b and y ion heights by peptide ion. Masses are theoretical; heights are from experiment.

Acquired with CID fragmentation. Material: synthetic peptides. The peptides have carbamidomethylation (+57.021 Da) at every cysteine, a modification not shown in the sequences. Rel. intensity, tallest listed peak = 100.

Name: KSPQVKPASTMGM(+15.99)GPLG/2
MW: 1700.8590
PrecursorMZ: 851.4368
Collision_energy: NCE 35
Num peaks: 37
286.176 7 y3
313.187 2 b3
343.198 10 y4
441.246 3 b4
462.269 1 b9 2+
490.233 5 y5
540.314 28 b5
547.254 13 y6
578.313 1 b11 2+
631.318 1 y13 2+
668.409 78 b6
678.295 12 y7
680.342 9 b13 2+
695.347 2 y14 2+
708.852 7 b14 2+
743.873 96 y15 2+
757.379 3 b15 2+
765.462 3 b7
779.343 10 y8
787.389 38 y16 2+
813.921 71 b16 2+
836.499 13 b8
866.375 6 y9
923.531 8 b9
937.412 2 y10
1024.579 8 b10
1034.464 100 y11
1155.619 17 b11
1162.559 31 y12
1212.641 7 b12
1261.628 8 y13
1359.676 8 b13
1389.687 1 y14
1416.697 6 b14
1486.739 6 y15
1513.750 1 b15
1573.771 2 y16

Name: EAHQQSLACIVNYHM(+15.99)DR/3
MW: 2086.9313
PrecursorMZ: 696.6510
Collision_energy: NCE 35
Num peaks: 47
201.087 1 b2
219.094 1 y3 2+
287.624 8 y4 2+
290.146 5 y2
297.635 1 b5 2+
338.146 13 b3
341.151 1 b6 2+
369.155 10 y5 2+
397.693 1 b7 2+
426.177 16 y6 2+
433.212 6 b8 2+
437.181 23 y3
466.204 9 b4
475.711 18 y7 2+
513.227 11 b9 2+
532.253 10 y8 2+
574.240 57 y4
594.263 10 b5
612.268 23 y9 2+
619.303 9 b11 2+
647.787 16 y10 2+
681.295 5 b6
704.329 6 y11 2+
737.304 39 y5
747.845 52 y12 2+
757.856 4 b13 2+
794.379 11 b7
811.874 52 y13 2+
826.386 14 b14 2+
851.346 100 y6
865.416 14 b8
875.904 61 y14 2+
899.904 4 b15 2+
944.433 8 y15 2+
950.415 58 y7
957.417 19 b16 2+
1025.447 17 b9
1063.499 12 y8
1138.531 10 b10
1223.530 6 y9
1237.599 5 b11
1294.567 2 y10
1351.642 2 b12
1407.651 1 y11
1494.683 1 y12
1514.706 1 b13
1622.741 1 y13

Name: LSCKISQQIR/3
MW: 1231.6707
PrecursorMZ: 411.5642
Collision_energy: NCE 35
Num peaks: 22
144.605 1 y2 2+
175.119 4 y1
201.123 25 b2
245.128 1 b4 2+
272.664 1 y4 2+
288.203 15 y2
345.186 6 b6 2+
372.722 1 y6 2+
416.262 12 y3
436.769 1 y7 2+
473.245 2 b8 2+
489.249 3 b4
516.785 100 y8 2+
529.787 1 b9 2+
544.320 7 y4
602.333 3 b5
631.352 12 y5
689.365 1 b6
744.436 7 y6
817.424 1 b7
872.531 1 y7
945.482 1 b8

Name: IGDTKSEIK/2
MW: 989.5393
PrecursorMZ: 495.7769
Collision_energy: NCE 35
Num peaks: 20
147.113 8 y1
171.113 6 b2
258.145 2 b5 2+
260.197 67 y2
286.140 12 b3
353.211 12 y6 2+
366.182 4 b7 2+
387.187 12 b4
389.239 3 y3
410.724 39 y7 2+
439.235 82 y8 2+
476.271 24 y4
515.282 5 b5
602.314 6 b6
604.366 13 y5
705.414 28 y6
731.357 100 b7
820.441 15 y7
844.441 39 b8
877.463 26 y8

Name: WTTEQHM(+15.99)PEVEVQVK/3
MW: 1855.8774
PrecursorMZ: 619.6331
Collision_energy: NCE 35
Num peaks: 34
246.181 1 y2
288.134 9 b2
301.679 1 y5 2+
351.213 2 y6 2+
374.240 2 y3
389.182 1 b3
392.175 1 b6 2+
415.735 1 y7 2+
464.261 17 y8 2+
465.692 7 b7 2+
473.308 5 y4
514.219 2 b8 2+
518.225 11 b4
537.779 8 y9 2+
578.740 10 b9 2+
602.351 34 y5
606.308 10 y10 2+
628.274 1 b10 2+
646.283 1 b5
670.337 7 y11 2+
692.796 2 b11 2+
701.419 21 y6
734.859 9 y12 2+
742.330 2 b12 2+
783.342 47 b6
785.383 100 y13 2+
806.359 4 b13 2+
830.462 2 y7
835.906 28 y14 2+
927.515 12 y8
930.377 4 b7
1027.430 1 b8
1074.550 1 y9
1211.609 1 y10

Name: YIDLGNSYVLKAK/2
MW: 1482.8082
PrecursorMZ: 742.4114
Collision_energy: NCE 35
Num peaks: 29
218.150 4 y2
277.155 12 b2
346.245 11 y3
361.234 1 y6 2+
392.182 47 b3
459.329 17 y4
461.771 3 y8 2+
490.282 7 y9 2+
505.266 5 b4
546.824 42 y10 2+
558.397 11 y5
562.287 5 b5
604.338 90 y11 2+
660.880 12 y12 2+
669.359 3 b12 2+
676.330 5 b6
721.461 17 y6
763.362 3 b7
808.493 24 y7
922.536 26 y8
926.425 3 b8
979.557 100 y9
1025.494 7 b9
1092.641 32 y10
1138.578 7 b10
1207.668 65 y11
1266.673 4 b11
1320.752 2 y12
1337.710 11 b12

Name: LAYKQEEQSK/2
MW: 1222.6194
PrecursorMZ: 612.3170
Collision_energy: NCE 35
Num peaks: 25
185.128 3 b2
234.145 6 y2
302.676 1 b5 2+
310.648 1 y5 2+
348.192 5 b3
362.203 9 y3
374.677 1 y6 2+
431.719 1 b7 2+
438.725 15 y7 2+
476.287 5 b4
491.246 18 y4
495.748 1 b8 2+
520.256 100 y8 2+
539.264 1 b9 2+
555.775 37 y9 2+
604.345 16 b5
620.289 10 y5
733.388 12 b6
748.347 54 y6
862.430 14 b7
876.442 29 y7
990.489 11 b8
1039.505 19 y8
1077.521 7 b9
1110.543 2 y9

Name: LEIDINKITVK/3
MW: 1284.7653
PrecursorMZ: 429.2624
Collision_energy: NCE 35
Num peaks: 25
147.113 2 y1
174.118 1 y3 2+
230.660 1 y4 2+
243.134 73 b2
246.181 2 y2
294.708 1 y5 2+
347.229 6 y3
351.729 3 y6 2+
356.218 3 b3
408.271 53 y7 2+
413.737 1 b7 2+
460.313 7 y4
470.279 1 b8 2+
471.245 9 b4
522.327 9 y9 2+
570.337 1 b10 2+
584.329 2 b5
586.848 100 y10 2+
698.372 1 b6
702.451 4 y6
815.535 3 y7
826.467 2 b7
930.562 1 y8
939.551 1 b8
1040.599 1 b9

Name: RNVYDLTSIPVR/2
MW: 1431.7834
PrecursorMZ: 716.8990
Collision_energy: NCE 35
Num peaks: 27
271.151 1 b2
274.187 1 y2
370.220 1 b3
371.240 7 y3
381.201 1 b6 2+
393.248 1 y7 2+
431.725 1 b7 2+
475.241 1 b8 2+
484.324 4 y4
532.293 1 y9 2+
533.283 3 b4
571.356 4 y5
580.309 1 b10 2+
638.848 1 y11 2+
648.310 84 b5
672.404 5 y6
761.394 2 b6
785.488 100 y7
862.442 2 b7
900.515 6 y8
949.474 8 b8
1062.558 22 b9
1063.578 14 y9
1159.611 1 b10
1162.647 6 y10
1258.679 13 b11
1276.690 13 y11

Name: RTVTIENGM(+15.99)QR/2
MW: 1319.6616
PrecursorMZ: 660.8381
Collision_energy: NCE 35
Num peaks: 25
258.156 1 b2
286.182 3 b5 2+
303.178 3 y2
357.224 5 b3
375.664 1 y6 2+
432.206 1 y7 2+
436.235 3 b8 2+
450.213 1 y3
458.272 3 b4
507.234 2 y4
532.264 2 y9 2+
571.356 14 b5
573.782 5 b10 2+
582.788 4 y10 2+
621.277 100 y5
700.399 40 b6
750.320 3 y6
814.442 8 b7
863.404 6 y7
871.463 4 b8
964.452 2 y8
1018.499 6 b9
1063.520 5 y9
1146.557 9 b10
1164.568 15 y10

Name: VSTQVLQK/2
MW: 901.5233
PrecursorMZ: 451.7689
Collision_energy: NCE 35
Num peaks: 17
147.113 13 y1
187.108 29 b2
244.166 1 y4 2+
275.171 20 y2
288.155 1 b3
308.195 1 y5 2+
358.719 35 y6 2+
388.255 22 y3
402.235 3 y7 2+
416.214 9 b4
487.324 23 y4
515.282 14 b5
615.382 22 y5
628.366 16 b6
716.430 100 y6
756.425 36 b7
803.462 28 y7

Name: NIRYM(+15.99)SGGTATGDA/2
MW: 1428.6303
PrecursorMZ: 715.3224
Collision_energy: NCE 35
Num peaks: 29
205.082 1 y2
228.134 2 b2
262.103 1 y3
363.151 10 y4
384.235 11 b3
434.188 6 y5
448.208 3 b8 2+
498.732 2 b9 2+
534.251 5 b10 2+
535.236 3 y6
547.299 4 b4
584.774 25 b11 2+
592.257 4 y7
613.285 7 b12 2+
649.279 7 y8
658.301 4 y13 2+
670.799 100 b13 2+
694.334 18 b5
736.311 9 y9
781.366 6 b6
838.388 6 b7
883.346 3 y10
895.409 3 b8
996.457 14 b9
1046.410 9 y11
1067.494 23 b10
1168.542 8 b11
1202.511 8 y12
1225.563 1 b12

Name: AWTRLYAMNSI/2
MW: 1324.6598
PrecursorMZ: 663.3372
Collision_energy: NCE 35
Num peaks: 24
219.134 7 y2
258.124 5 b2
333.177 20 y3
359.171 4 b3
396.214 1 b6 2+
464.217 19 y4
484.255 3 y8 2+
497.252 9 b8 2+
515.273 16 b4
534.779 3 y9 2+
535.254 39 y5
554.274 15 b9 2+
597.790 100 b10 2+
628.357 20 b5
698.318 14 y6
791.420 69 b6
811.402 5 y7
862.457 51 b7
967.503 3 y8
993.497 65 b8
1068.551 9 y9
1107.540 25 b9
1194.572 5 b10
1254.630 1 y10